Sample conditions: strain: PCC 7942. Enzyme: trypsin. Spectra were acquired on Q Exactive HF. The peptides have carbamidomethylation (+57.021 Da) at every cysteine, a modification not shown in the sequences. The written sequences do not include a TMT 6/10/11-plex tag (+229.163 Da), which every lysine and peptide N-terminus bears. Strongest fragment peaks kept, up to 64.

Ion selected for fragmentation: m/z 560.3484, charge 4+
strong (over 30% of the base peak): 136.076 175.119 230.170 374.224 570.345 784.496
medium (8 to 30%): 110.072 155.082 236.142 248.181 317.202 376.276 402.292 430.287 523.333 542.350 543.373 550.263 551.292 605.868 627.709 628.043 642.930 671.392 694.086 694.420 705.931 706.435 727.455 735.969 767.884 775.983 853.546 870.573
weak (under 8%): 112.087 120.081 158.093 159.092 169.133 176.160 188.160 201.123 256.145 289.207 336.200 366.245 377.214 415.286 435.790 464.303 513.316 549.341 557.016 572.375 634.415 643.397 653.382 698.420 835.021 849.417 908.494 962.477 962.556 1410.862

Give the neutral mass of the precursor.
Mass (neutral) 2237.364 Da, computed as (m/z − 1.00728) × 4.

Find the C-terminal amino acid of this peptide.
Lysine (K)

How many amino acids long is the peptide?
It contains 15 residues.

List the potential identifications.
SGPVTPWGKPALGRK
Conf.: firm, 99%

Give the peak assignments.
230.170 is tag ion, 374.224 is b2, 784.496 is y10 2+, 570.345 is b4, 542.350 is a4, 317.202 is b1, 523.333 is y10 3+, 671.392 is b5, 376.276 is y1, 642.930 is y8 2+, 870.573 is y6, 735.969 is y9 2+, 853.546 is y6-NH3, 775.983 is y10-NH3 2+, 727.455 is y9-NH3 2+, 653.382 is b5-H2O, 435.790 is y6 2+, 643.397 is a5, 289.207 is a1, 698.420 is int(PWGK), 159.092 is immonium W, 634.415 is y8-NH3 2+, 572.375 is y3-NH3, 112.087 is immonium R-NH3, 557.016 is y11 3+, 835.021 is y11 2+

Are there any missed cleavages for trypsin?
The enzyme failed to cut after R14, giving a count of 1.

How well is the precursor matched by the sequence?
Error in ppm: +1.3 (calculated m/z 560.3477).

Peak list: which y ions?
y1, y6, y8, y9, y10 and y11.